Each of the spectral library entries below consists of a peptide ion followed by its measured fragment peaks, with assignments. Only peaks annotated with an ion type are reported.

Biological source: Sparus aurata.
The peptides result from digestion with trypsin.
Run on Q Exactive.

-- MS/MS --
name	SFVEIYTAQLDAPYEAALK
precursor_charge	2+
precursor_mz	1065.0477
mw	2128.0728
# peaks
147.112;28 y1,
207.113;48 a2,
229.118;43 internal-VE,
235.107;70 b2,
334.176;58 b3,
435.223;26 a4,
445.209;21 b4-H2O,
461.202;32 internal-APYE,
463.217;74 b4,
532.238;28 internal-PYEAA,
576.303;23 b5,
791.428;100 y7,
862.466;82 y8,
893.443;36 b8-H2O,
977.491;60 y9,
1090.574;47 y10,
1201.616;34 y11-NH3,
1218.634;40 y11,
1289.665;44 y12,
1390.722;51 y13,
1553.792;83 y14
Confidence in the match: 0.99

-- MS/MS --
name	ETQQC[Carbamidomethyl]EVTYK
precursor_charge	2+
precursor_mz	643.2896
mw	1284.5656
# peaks
101.071;79 immonium Q,
102.055;33 a1,
129.102;61 y1-H2O,
130.086;45 y1-NH3,
133.043;20 immonium C(cam),
136.076;20 immonium Y,
147.113;84 y1,
173.128;28 internal-VT-CO,
201.123;29 internal-VT,
203.103;15 a2,
212.102;15 internal-TQ-H2O,
213.087;41 b2-H2O,
230.114;14 internal-TQ,
272.069;18 internal-C[Carbamidomethyl]E-H2O,
290.080;19 internal-C[Carbamidomethyl]E,
310.175;79 y2,
341.146;30 b3-H2O,
358.172;14 internal-TQQ,
411.223;100 y3,
469.204;22 b4-H2O,
510.293;52 y4,
519.239;34 y8-H2O++,
621.318;14 y5-H2O,
629.234;15 b5-H2O,
639.335;29 y5,
799.365;82 y6,
909.413;16 y7-H2O,
910.393;33 y7-NH3,
927.419;29 y7,
1038.455;15 y8-NH3,
1055.487;15 y8
Confidence in the match: 0.99